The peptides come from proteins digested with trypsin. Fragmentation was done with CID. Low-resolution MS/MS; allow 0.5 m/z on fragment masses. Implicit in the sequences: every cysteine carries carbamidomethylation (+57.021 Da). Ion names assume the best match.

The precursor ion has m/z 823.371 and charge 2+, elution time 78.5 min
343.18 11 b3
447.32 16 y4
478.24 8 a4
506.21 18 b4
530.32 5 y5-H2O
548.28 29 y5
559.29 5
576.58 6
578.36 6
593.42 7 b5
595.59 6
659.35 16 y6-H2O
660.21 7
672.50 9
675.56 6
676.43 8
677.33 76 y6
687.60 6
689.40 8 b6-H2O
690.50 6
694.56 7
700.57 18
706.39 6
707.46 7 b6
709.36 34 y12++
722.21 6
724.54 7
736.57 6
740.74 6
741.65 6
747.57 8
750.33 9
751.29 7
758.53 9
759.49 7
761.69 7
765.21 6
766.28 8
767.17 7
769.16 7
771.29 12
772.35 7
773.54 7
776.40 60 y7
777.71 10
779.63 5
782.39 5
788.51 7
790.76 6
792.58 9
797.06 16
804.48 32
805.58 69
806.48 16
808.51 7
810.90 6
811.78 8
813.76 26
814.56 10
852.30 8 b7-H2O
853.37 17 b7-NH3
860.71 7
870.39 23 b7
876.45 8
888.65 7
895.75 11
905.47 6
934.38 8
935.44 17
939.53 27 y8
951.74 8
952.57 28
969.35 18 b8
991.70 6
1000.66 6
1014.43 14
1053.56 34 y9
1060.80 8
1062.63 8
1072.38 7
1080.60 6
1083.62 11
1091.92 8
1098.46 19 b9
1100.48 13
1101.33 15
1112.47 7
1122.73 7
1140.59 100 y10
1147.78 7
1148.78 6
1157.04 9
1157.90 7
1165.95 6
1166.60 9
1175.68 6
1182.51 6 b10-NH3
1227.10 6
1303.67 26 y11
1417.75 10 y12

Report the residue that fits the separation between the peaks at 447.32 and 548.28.
Spacing 100.96 -> threonine (T), residue mass 101.05.

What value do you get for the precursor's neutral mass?
It is 1644.727 Da, since (m/z − 1.00728) × 2 gives that value.

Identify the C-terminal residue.
K (lysine).

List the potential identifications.
DLNYSNYVETGNEK
Match probability: 0.99

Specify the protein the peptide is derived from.
UDP-glucose 4-epimerase (capE, A0A0H3K6B9), residues 287 to 300.